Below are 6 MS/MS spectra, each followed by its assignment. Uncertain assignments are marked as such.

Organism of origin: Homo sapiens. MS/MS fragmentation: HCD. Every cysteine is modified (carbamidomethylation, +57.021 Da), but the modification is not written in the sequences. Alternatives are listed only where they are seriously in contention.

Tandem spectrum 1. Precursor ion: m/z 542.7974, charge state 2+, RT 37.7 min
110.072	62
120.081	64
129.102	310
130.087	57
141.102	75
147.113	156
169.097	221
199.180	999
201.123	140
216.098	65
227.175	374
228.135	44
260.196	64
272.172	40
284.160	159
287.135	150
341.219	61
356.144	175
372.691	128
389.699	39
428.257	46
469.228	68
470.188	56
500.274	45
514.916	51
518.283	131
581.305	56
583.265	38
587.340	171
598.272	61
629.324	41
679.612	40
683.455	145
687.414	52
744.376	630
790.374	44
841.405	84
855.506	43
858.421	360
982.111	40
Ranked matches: {"[+42.0106]-SPNYAHLIK": "60%", "ILNPEEIEK": "20%", "another sequence or form": "20%"}
Identified fragments, taking the likeliest candidate:
129.102 y(1)-H2O
147.113 y(1)
260.196 y(2)
110.072 imm. H
130.087 y(1)-NH3

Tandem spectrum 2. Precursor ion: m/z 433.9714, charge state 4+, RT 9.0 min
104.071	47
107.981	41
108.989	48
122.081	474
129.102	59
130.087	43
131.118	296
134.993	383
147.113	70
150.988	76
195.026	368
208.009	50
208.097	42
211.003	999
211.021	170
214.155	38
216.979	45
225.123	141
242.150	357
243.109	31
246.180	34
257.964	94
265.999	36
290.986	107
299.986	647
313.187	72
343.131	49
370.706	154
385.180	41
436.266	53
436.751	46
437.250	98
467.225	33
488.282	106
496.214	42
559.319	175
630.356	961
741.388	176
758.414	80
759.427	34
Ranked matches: {"DSEAM[+15.9949]RRLQAAGNAVK": "90%"}
Modified residues: oxidation on M5
Explained intensity: 27%
Species: Homo sapiens
Identified fragments:
630.356 y(7)
741.388 y(8)-NH3
559.319 y(6)
488.282 y(5)
758.414 y(8)
313.187 internal LQA
147.113 y(1)
129.102 y(1)-H2O
130.087 y(1)-NH3
246.180 y(2)
243.109 internal AGN

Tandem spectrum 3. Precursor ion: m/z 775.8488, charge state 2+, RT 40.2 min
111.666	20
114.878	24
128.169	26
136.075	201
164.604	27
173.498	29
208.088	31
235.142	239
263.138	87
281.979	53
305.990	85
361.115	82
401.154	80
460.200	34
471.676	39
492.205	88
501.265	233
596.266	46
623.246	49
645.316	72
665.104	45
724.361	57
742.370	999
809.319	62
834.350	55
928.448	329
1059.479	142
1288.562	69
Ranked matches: {"YVNDMWPGSPQEK": "99%"}
Modified residues: none
Explained intensity: 83%
Species: Homo sapiens
Identified fragments:
742.370 y(7)
928.448 y(8)
235.142 a(2)
501.265 y(4)
136.075 imm. Y
1059.479 y(9)
492.205 b(4)
263.138 b(2)
361.115 internal NDM
645.316 y(6)
1288.562 y(11)
809.319 b(6)
724.361 y(7)-H2O
623.246 b(5)
596.266 internal PGSPQE

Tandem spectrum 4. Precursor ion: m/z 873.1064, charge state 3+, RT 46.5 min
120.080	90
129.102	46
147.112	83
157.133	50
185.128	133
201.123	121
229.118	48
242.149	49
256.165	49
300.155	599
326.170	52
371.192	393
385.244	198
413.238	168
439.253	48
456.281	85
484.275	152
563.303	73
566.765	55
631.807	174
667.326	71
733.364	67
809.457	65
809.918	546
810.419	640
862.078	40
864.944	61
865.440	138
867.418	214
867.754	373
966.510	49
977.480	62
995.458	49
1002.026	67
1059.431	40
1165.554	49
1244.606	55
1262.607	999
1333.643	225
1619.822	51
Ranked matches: {"[+43.0058]-TDETVLAVLADIAPSTDDLASLSEK": "90%"}
Modified residues: carbamylation on the N-terminus
Explained intensity: 49%
Species: Homo sapiens
Identified fragments:
1262.607 y(12)
300.155 internal LAD
371.192 internal ADIA
1333.643 y(13)
385.244 internal TVLA
631.807 y(12)²⁺
413.238 internal LADI
147.112 y(1)
563.303 y(5)
667.326 y(13)²⁺
977.480 y(9)
1244.606 y(12)-H2O
1165.554 y(11)
129.102 y(1)-H2O

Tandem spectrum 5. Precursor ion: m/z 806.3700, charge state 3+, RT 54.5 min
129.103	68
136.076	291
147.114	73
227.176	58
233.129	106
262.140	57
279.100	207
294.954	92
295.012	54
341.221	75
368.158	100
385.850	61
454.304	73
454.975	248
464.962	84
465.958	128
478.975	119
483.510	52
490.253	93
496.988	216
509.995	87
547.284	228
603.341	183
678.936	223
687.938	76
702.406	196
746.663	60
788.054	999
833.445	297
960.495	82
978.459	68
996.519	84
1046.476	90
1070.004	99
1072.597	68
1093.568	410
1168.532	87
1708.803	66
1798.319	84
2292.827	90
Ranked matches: {"YDSEQDKEQSNPYMVLDIDK": "90%"}
Modified residues: none
Explained intensity: 39%
Species: Homo sapiens
Identified fragments:
1093.568 y(9)
833.445 y(7)
136.076 imm. Y
547.284 y(9)²⁺
279.100 b(2)
702.406 y(6)
603.341 y(5)
1070.004 y(18)²⁺
490.253 y(4)
996.519 y(8)
147.114 y(1)
129.103 y(1)-H2O
262.140 y(2)

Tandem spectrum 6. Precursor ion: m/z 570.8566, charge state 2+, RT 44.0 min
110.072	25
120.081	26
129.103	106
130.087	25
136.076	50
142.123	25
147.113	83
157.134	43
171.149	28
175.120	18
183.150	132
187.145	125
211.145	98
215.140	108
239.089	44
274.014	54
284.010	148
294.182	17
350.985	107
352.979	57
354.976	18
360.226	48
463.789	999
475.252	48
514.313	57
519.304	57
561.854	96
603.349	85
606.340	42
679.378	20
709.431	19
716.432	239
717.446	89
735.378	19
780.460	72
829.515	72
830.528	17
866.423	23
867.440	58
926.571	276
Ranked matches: {"LTPIIKDAAAK": "99%"}
Modified residues: none
Explained intensity: 71%
Species: Homo sapiens
Identified fragments:
463.789 y(9)²⁺
926.571 y(9)
716.432 y(7)
183.150 internal PI-CO
187.145 a(2)
215.140 b(2)
129.103 y(1)-H2O
211.145 internal PI
561.854 precursor-H2O²⁺
603.349 y(6)
147.113 y(1)
829.515 y(8)
514.313 y(10)²⁺
360.226 y(4)
475.252 y(5)
130.087 y(1)-NH3
294.182 b(3)-H2O